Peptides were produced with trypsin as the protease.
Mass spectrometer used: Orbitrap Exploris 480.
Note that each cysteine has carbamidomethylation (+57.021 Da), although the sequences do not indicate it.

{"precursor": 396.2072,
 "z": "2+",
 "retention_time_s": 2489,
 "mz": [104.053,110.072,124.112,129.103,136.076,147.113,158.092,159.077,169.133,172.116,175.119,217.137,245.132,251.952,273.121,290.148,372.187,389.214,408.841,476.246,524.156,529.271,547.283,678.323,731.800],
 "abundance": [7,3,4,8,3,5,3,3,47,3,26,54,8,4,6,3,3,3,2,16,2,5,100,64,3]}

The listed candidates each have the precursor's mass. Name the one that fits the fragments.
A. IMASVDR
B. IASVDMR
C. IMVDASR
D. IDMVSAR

(A)
How many b and y ions does each candidate match? 7 for A, 2 for B, 4 for C and 2 for D.

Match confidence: very strong
What each peak is:
- 175.119: y_1
- 290.148: y_2
- 389.214: y_3
- 476.246: y_4
- 547.283: y_5
- 678.323: y_6
- 245.132: b_2
- 158.092: y_1-NH3
- 273.121: y_2-NH3
- 372.187: y_3-NH3
- 529.271: y_5-H2O
- 217.137: a_2
- 159.077: int. AS
- 104.053: imm(M)